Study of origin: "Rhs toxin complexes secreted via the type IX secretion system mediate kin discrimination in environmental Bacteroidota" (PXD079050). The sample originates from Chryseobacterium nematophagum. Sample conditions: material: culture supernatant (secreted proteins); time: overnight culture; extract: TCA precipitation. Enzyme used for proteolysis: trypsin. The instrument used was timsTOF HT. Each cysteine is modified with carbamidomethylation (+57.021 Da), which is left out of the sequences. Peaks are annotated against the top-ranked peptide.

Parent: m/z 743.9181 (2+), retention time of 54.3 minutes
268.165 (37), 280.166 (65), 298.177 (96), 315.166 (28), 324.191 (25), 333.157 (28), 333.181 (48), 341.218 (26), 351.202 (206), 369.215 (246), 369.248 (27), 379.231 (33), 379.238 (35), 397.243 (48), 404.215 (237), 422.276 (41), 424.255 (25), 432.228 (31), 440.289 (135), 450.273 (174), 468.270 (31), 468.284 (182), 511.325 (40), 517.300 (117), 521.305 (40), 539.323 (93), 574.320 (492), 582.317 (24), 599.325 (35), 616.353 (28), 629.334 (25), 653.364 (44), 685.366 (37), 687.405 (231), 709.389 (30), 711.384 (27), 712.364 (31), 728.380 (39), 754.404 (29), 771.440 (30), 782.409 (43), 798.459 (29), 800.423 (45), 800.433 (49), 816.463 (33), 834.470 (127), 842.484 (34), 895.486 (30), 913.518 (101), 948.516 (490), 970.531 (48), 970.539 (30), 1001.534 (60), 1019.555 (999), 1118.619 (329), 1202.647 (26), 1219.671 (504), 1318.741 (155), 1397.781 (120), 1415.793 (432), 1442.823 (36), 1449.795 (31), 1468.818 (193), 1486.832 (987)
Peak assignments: 268.17 is b_3 | 280.17 is int(PVT-H2O) | 298.18 is int(PVT) | 315.17 is y_3-H2O | 333.16 is int(ANF) | 333.18 is y_3 | 341.22 is a_4 | 351.20 is b_4-H2O | 369.22 is b_4 | 397.24 is int(PVTV) | 404.22 is y_4 | 432.23 is int(VANF) | 440.29 is a_5 | 450.27 is b_5-H2O | 468.28 is b_5 | 511.33 is a_6 | 517.30 is y_5 | 521.31 is b_6-H2O | 539.32 is b_6 | 574.32 is y_6 | 653.36 is b_7 | 687.41 is y_7 | 800.43 is b_8 | 816.46 is y_8-H2O | 834.47 is y_8 | 913.52 is b_9 | 948.52 is y_9 | 970.54 is b_10 | 1019.56 is y_10 | 1118.62 is y_11 | 1202.65 is y_12-NH3 | 1219.67 is y_12 | 1318.74 is y_13 | 1397.78 is y_14-H2O | 1415.79 is y_14 | 1486.83 is parent
Candidate peptides:
#1 APVTVANFIGLAEGK: 0.99
Calculated monoisotopic mass: 1485.8191 Da; Intensity explained: 86%; Bonds covered: 12 of 14; Measured neutral mass: 1485.822 Da